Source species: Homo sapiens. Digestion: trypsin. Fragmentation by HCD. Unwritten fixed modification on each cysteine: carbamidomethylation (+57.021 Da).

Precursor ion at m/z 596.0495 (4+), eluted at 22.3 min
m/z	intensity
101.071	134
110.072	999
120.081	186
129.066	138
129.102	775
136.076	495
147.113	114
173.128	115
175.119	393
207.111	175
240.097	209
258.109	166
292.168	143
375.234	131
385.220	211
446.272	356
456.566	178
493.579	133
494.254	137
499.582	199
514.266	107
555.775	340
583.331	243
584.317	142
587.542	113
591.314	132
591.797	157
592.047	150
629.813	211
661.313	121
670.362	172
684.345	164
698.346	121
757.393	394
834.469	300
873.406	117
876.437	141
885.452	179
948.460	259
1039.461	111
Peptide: RLDEVSRELCHTQSSHASLR - 99%
Mass error: +1.0 ppm; Protein's organism: Homo sapiens; Precursor neutral mass: 2380.169 Da; Residues whose order the peaks leave open: R1-D3, V5-C10, S18-L19
Annotation:
Q immonium 101.071
H immonium 110.072
y1 175.119
y5^2+ 292.168
y3 375.234
b3 385.220
y4 446.272
b12^3+ 499.582
b4 514.266
y5 583.331
precursor-NH3^4+ 591.797
precursor-NH3^4+ M+1 592.047
b10^2+ 629.813
y6 670.362
b11^2+ 698.346
y7 757.393
y8 885.452